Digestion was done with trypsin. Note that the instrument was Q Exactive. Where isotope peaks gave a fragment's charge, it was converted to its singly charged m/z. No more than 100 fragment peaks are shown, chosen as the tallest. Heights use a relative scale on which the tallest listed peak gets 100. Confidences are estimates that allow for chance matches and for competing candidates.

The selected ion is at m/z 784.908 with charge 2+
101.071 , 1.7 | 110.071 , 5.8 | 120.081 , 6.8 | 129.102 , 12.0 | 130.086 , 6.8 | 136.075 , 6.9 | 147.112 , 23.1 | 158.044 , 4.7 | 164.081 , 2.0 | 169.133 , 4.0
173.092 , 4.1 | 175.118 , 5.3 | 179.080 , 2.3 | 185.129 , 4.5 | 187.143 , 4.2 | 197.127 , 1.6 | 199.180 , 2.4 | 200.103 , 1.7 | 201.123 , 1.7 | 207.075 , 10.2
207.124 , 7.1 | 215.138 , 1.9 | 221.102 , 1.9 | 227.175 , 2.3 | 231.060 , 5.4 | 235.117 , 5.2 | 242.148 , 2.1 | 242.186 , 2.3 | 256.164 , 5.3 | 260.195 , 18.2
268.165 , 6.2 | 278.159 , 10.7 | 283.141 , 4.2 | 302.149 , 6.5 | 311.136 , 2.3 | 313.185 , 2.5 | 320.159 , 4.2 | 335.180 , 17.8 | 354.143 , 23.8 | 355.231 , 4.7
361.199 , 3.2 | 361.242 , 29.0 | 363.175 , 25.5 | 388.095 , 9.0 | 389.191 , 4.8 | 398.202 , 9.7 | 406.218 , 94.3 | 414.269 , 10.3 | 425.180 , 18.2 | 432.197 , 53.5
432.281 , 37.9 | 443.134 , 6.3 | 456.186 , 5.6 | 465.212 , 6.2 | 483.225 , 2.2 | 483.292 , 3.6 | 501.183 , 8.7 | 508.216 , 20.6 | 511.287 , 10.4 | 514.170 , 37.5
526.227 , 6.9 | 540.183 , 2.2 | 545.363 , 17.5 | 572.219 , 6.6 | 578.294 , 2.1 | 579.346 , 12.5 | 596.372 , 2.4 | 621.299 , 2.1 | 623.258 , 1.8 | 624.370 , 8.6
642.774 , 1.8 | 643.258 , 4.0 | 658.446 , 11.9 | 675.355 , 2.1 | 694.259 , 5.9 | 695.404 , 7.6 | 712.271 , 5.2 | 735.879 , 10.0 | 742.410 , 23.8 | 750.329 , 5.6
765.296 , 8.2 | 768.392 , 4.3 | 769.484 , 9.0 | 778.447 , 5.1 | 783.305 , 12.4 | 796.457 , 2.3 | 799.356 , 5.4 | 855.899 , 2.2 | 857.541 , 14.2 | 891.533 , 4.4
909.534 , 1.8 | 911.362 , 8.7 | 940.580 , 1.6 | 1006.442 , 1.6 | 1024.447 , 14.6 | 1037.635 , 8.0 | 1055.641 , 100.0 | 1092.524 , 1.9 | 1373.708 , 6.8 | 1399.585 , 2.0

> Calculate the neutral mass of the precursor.
The m/z less the proton mass (1.00728), all multiplied by 2, is 1567.801 Da.

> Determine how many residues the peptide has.
15 residues long.

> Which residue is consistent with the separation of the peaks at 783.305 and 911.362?
The spacing of 128.057 matches glutamine (Q), whose residue mass is 128.059.

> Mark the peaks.
a2 = 101.071; imm. H = 110.071; y1-18 = 129.102; y1-17 = 130.086; y1 = 147.112; int. TA = 173.092; int. IA = 185.129; int. TL-28 = 187.143; int. TL-18 = 197.127; int. LI-28 = 199.180; int. AQ = 200.103; int. PH-28 = 207.124; int. TL = 215.138; int. LI = 227.175; int. PH = 235.117; int. QL = 242.148; y2-18 = 242.186; y2 = 260.195; int. AQL = 313.185; a4 = 335.180; int. QLI = 355.231; y3 = 361.242; b4 = 363.175; int. PTAQ = 398.202; y4-18 = 414.269; y4 = 432.281; int. GPHC(triox) = 443.134; b9^2 = 456.186; int. PTAQL = 511.287; b5 = 514.170; y5 = 545.363; int. PTAQLI = 624.370; y6 = 658.446; b7-18 = 694.259; b7 = 712.271; b8-18 = 765.296; y7-17 = 769.484; b8 = 783.305; y8 = 857.541; b9 = 911.362; y9-18 = 940.580; b10-18 = 1006.442; b10 = 1024.447; y10-18 = 1037.635; y10 = 1055.641

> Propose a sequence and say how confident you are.
AGPHC(triox)PTAQLIATLK - fairly confident